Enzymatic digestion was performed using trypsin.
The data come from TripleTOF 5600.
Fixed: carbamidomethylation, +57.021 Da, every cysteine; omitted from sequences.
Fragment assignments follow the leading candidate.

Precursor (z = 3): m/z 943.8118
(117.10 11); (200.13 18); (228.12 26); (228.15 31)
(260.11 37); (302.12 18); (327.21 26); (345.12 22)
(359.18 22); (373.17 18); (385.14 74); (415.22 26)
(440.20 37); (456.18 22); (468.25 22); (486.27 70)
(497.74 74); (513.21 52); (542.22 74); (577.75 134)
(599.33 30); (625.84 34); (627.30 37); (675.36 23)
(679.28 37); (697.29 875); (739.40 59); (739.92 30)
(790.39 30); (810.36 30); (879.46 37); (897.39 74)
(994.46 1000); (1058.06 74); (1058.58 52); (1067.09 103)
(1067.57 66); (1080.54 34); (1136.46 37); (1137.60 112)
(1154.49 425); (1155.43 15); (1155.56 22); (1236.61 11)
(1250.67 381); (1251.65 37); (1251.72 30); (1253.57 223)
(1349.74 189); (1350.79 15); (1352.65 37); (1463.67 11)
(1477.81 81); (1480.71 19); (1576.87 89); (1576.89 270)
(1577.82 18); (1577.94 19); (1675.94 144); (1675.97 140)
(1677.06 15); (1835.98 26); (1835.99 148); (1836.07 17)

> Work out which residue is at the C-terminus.
Histidine [H].

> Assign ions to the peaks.
m/z 385.14: y4
m/z 456.18: y5
m/z 513.21: y6
m/z 697.29: y8
m/z 810.36: y9
m/z 897.39: y10
m/z 994.46: y11
m/z 497.74: y11++
m/z 1154.49: y12
m/z 577.75: y12++
m/z 1253.57: y13
m/z 1352.65: y14
m/z 1480.71: y15
m/z 790.39: y16++
m/z 415.22: b4
m/z 599.33: b6
m/z 1137.60: b12
m/z 1250.67: b13
m/z 625.84: b13++
m/z 1349.74: b14
m/z 675.36: b14++
m/z 1477.81: b15
m/z 739.40: b15++
m/z 1576.87: b16
m/z 1675.94: b17
m/z 1835.98: b18
m/z 1067.09: b21++
m/z 1251.65: b26++
m/z 679.28: y8-H2O
m/z 440.20: y10-H2O++
m/z 1136.46: y12-H2O
m/z 1463.67: y15-NH3
m/z 468.25: b5-H2O
m/z 1058.06: b21-H2O++
m/z 260.11: internal VC
m/z 327.21: internal VQV
m/z 345.12: internal CPS

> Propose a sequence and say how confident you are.
ATEIAIVTHGSGIVQVVCPSIPSGAGGDH
Confidence: 99%